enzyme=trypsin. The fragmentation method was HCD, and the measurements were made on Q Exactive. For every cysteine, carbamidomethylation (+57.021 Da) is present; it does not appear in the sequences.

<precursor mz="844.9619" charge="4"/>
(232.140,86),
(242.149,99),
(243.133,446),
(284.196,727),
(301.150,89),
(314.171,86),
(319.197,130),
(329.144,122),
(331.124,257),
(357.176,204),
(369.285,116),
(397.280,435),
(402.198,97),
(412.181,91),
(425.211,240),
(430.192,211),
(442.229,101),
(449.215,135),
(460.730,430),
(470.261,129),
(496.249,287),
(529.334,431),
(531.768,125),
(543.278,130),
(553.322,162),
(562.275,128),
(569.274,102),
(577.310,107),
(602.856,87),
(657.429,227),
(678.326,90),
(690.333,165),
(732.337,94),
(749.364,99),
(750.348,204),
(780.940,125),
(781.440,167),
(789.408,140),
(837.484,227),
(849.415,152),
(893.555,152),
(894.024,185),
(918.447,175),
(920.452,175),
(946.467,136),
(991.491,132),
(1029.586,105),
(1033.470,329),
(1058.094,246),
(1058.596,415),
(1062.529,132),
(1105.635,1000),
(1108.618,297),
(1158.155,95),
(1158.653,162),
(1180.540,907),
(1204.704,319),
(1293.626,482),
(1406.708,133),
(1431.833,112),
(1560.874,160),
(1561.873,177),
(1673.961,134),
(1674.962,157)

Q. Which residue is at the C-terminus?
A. Lysine, written K.

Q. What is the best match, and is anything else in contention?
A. IEAGTFMVAAAVTGGDVIIENIVPDHVKPITAK (almost certain)

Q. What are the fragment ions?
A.
1105.635 y10
243.133 b2
529.334 y5
1058.596 y20++ 13C
1204.704 y11
1108.618 y21++
331.124 TGGD internal
1058.094 y20++
657.429 y6
837.484 y15++
357.176 IEN internal
750.348 b7
894.024 y16++
1561.873 y14 13C
920.452 b9
781.440 y14++ 13C
553.322 y10++
1158.653 y22++ 13C
1560.874 y14
1674.962 y15 13C
893.555 y8
849.415 b8
449.215 VPDH internal
1673.961 y15
1062.529 b11
991.491 b10
319.197 y3
470.261 IIEN internal
780.940 y14++
329.144 GGDV internal
1431.833 y13
577.310 PDHVK internal
1029.586 y19++
242.149 VAA internal
1158.155 y22++
732.337 b7-H2O
602.856 y11++
314.171 b3
Probably mixed in: GILLIFDEVQCGLGR (2+, m/z 845.45): y2 232.140, b3 284.196, b4 397.280, y5 562.275, y6 690.333, y7 789.408, y8 918.447, y9 1033.470, y10 1180.540, y11 1293.626, y12 1406.708